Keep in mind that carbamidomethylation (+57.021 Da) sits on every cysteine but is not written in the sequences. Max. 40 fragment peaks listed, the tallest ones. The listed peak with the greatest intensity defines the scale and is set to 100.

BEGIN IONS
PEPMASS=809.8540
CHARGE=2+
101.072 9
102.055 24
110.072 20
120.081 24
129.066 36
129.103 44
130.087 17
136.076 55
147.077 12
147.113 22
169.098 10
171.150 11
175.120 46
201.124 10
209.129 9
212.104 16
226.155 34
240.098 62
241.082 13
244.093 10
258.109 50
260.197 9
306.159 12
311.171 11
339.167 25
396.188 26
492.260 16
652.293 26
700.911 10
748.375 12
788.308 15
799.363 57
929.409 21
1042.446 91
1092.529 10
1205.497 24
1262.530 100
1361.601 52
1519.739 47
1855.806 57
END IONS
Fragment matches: 1262.530 -> y10, 1042.446 -> y8, 240.098 -> b2-H2O, 799.363 -> y6, 136.076 -> imm(Y), 1361.601 -> y11, 258.109 -> b2, 175.120 -> y1, 396.188 -> b4-H2O, 652.293 -> y5, 339.167 -> b3-H2O, 120.081 -> imm(F), 1205.497 -> y9, 102.055 -> a1, 492.260 -> y4, 241.082 -> b2-NH3, 306.159 -> y2, 244.093 -> NE internal, 101.072 -> imm(Q)
Call: EQVGYNEFCSVMR
Confidence in the match: 0.99
Calculated mass: 1617.6916 Da
Precursor mass error: +1.2 ppm
Intensity explained: 63%
Cleavages seen: 9 of 12
From protein: Serine/threonine-protein phosphatase (TB927.1.4050, Q4GYH2)
Protein positions: 744-756

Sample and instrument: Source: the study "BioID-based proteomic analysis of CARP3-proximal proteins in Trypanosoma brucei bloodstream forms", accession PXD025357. Source organism: Trypanosoma brucei. The study asks which proteins lie close to the flagellar tip protein CARP3, which is needed for social motility and tsetse fly salivary gland colonization in Trypanosoma brucei. Conditions of this sample: material: cells; time: bloodstream form. The peptides come from proteins digested with trypsin. The instrument was Q Exactive. Fragment m/z values are singly charged equivalents where a charge could be assigned, and as recorded otherwise.